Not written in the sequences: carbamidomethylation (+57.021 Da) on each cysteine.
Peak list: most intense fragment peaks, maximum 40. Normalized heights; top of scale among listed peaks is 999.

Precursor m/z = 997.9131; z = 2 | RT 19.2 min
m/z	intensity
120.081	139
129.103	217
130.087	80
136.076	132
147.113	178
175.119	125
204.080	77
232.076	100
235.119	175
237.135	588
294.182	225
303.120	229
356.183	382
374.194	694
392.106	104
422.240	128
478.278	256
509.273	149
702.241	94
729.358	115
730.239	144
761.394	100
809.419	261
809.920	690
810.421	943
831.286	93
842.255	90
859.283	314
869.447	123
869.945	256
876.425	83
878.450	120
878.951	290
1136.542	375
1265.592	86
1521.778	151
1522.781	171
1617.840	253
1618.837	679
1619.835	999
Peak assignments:
1136.542 y(10)
859.283 b(7)
294.182 y(2)
129.103 y(1)-H2O
147.113 y(1)
509.273 y(5)
730.239 b(6)
120.081 immonium F
136.076 immonium Y
422.240 y(4)
729.358 y(7)
392.106 b(3)
232.076 b(2)
702.241 a(6)
831.286 a(7)
842.255 b(7)-NH3
1265.592 y(11)
876.425 y(8)
130.087 y(1)-NH3
204.080 a(2)
Interpretation: CACSNHEPYFGYSGAFK (confident)
Modifications: only the fixed ones
Molecular formula: C88H119N23O27S2
Calculated mass: 1993.8087 Da
Precursor error: +1.5 ppm
Share of listed intensity explained: 28%
Cleavages seen: 10 of 16
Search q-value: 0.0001
Protein's organism: Bos taurus
Precursor neutral mass: 1993.812 Da

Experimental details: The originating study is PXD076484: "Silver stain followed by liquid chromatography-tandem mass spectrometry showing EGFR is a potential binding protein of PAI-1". The biological source of the sample is Homo sapiens. Sample conditions: strain: Panc-1; material: pancreatic ductal adenocarcinoma cells; treatment: pull-down with bait Flag-PAI-1; extract: anti-Flag immunoprecipitate. Cleaved with trypsin. The measurements used Q Exactive Plus as the mass spectrometer and HCD for fragmentation.